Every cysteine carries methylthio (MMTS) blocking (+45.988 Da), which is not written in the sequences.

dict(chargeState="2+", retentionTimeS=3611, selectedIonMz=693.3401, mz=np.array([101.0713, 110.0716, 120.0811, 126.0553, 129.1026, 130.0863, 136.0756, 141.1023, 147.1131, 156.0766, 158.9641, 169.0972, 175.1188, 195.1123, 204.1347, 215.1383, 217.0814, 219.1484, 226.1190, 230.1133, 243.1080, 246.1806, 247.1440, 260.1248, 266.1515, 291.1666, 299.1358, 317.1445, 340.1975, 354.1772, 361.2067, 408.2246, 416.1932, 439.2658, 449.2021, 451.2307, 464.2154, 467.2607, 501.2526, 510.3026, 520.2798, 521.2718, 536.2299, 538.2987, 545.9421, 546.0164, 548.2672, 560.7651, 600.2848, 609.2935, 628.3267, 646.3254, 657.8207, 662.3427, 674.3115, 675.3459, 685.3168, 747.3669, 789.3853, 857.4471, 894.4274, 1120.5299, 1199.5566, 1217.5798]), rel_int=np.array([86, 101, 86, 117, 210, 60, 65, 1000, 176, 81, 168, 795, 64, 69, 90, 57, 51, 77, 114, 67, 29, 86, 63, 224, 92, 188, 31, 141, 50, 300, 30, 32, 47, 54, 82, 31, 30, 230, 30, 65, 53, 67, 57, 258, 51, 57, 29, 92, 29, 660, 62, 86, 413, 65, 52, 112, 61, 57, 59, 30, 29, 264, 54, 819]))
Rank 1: APPPESW[Oxidation]NTVSGK
Confidence in the match: leaning, 70%
Runners-up: nothing close
Neutral mass: 1384.666 Da
Peak assignments: {"y1-H2O": 129.1026, "y1-NH3": 130.0863, "a2": 141.1023, "y1": 147.1131, "b2": 169.0972, "int(PP)": 195.1123, "y2": 204.1347, "int(ES)": 217.0814, "b3": 266.1515, "y3": 291.1666, "y10^2": 560.7651, "y11-H2O^2": 600.2848, "y11^2": 609.2935, "y12^2": 657.8207, "y7-H2O": 789.3853, "y8": 894.4274, "y10": 1120.5299, "y11": 1217.5798}

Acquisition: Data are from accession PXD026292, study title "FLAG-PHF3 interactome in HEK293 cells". This one is from Homo sapiens. Sample details: strain: HEK293T; material: cells (anti-FLAG immunoprecipitate); treatment: empty vector control; time: 48 h after transfection; extract: glycine eluate, trypsin digest. enzyme=trypsin. Tandem mass spectra were obtained on Q Exactive by means of HCD fragmentation.